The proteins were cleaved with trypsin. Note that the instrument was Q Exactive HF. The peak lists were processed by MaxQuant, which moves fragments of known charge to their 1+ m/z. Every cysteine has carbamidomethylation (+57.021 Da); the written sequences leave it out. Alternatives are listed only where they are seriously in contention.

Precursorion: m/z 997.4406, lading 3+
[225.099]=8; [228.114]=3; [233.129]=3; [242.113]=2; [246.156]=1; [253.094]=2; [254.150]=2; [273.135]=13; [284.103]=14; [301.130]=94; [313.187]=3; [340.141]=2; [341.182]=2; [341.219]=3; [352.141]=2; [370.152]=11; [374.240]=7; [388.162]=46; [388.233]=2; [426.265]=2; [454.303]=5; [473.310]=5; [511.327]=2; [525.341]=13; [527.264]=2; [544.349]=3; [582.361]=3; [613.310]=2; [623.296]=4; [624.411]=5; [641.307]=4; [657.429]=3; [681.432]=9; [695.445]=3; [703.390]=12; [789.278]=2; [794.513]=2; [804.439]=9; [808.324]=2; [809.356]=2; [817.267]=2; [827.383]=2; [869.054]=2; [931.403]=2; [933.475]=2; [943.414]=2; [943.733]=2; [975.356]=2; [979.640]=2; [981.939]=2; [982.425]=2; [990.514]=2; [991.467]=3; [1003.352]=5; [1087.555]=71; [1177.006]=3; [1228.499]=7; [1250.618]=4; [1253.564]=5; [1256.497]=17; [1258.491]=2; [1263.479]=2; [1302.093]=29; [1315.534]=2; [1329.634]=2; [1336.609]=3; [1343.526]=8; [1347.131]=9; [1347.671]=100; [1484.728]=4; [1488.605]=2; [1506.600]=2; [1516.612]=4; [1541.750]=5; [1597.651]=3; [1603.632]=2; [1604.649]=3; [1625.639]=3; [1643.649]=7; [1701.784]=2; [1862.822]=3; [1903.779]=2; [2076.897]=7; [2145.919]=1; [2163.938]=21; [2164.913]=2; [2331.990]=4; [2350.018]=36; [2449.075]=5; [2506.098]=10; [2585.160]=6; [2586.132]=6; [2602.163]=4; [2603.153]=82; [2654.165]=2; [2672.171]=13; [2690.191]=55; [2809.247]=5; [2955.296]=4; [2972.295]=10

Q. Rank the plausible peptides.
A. YHSPGVWSNTCCGHPYPGETPFAAAAR (confidence 99%)

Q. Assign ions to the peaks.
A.
* 225.10 = int HS
* 242.11 = int SPG
* 246.16 = y2
* 254.15 = int PGV
* 273.14 = a2
* 301.13 = b2
* 341.18 = int SPGV
* 370.15 = b3-H2O
* 388.16 = b3
* 388.23 = y4
* 527.26 = int PGVWS
* 613.31 = a6
* 623.30 = b6-H2O
* 641.31 = b6
* 703.39 = y7
* 804.44 = y8
* 827.38 = b7
* 931.40 = y17^2
* 933.48 = y9
* 981.94 = y18^2
* 990.51 = y10
* 1087.56 = y11
* 1250.62 = y12
* 1253.56 = y23^2
* 1302.09 = y24^2
* 1336.61 = y25-H2O^2
* 1347.67 = y13
* 1484.73 = y14
* 1506.60 = b13
* 1541.75 = y15
* 1625.64 = b14-H2O
* 1643.65 = b14
* 1701.78 = y16
* 1903.78 = b16
* 2076.90 = y19
* 2145.92 = y20-H2O
* 2163.94 = y20
* 2331.99 = y21-H2O
* 2350.02 = y21
* 2449.08 = y22
* 2506.10 = y23
* 2585.16 = y24-H2O
* 2586.13 = y24-NH3
* 2603.15 = y24
* 2672.17 = y25-H2O
* 2690.19 = y25
* 2809.25 = y26-H2O

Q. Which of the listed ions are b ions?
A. b2, b3, b6, b7, b13, b14 and b16.

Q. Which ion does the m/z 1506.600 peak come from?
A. The ion observed at m/z 1506.600 is b13. It represents the first 13 residues (YHSPGVWSNTCCG), charge 1+.

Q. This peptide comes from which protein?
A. Isopentenyl-diphosphate Delta-isomerase (idi, A0ABY3YUG7), residues 78 to 104.